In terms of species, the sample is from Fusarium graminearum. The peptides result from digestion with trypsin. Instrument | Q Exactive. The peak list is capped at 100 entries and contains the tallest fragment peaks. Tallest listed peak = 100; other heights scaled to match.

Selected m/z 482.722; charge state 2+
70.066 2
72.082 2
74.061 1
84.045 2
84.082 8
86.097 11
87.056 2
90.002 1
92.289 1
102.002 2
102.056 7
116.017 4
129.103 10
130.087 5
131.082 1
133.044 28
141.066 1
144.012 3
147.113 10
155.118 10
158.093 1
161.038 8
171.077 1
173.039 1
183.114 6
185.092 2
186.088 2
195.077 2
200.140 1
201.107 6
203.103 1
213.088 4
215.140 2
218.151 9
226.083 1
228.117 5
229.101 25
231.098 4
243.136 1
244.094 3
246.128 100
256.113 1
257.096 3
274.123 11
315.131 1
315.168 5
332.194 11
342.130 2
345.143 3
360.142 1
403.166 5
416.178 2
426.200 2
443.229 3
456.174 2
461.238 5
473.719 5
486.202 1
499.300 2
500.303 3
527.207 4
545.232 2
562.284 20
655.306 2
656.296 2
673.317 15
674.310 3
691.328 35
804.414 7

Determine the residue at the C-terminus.
Lysine, i.e. K.

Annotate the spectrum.
y1 147.11, y2 218.15, y3 332.19, y4 461.24, y5 562.28, y6 691.33, y7 804.41, b2 274.12, b3 403.17, y1-H2O 129.10, y1-NH3 130.09, y2-H2O 200.14, y3-NH3 315.17, y4-H2O 443.23, y6-H2O 673.32, b2-H2O 256.11, b4-H2O 486.20, a1 133.04, a2 246.13, p-H2O(2+) 473.72, NA-CO internal 158.09, NA internal 186.09, ET-CO internal 203.10, ET-H2O internal 213.09, LE-CO internal 215.14, EN-H2O internal 226.08, ET internal 231.10, LE internal 243.14, EN internal 244.09, ENA internal 315.13, ETE-H2O internal 342.13, TEN internal 345.14, ETE internal 360.14, TENA internal 416.18, Imm-T 74.06, Imm-E-H2O 84.05, Imm-K-NH3 84.08, Imm-L/I 86.10, Imm-N 87.06, Imm-E 102.06

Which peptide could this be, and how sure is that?
C(cam)LETENAK (0.99)

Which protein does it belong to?
GPI anchored serine-threonine rich protein (FUG_LOCUS179063, A0A2H3H1C6, Gibberella zeae), residues 42 to 49.

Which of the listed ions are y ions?
y1, y2, y3, y4, y5, y6 and y7.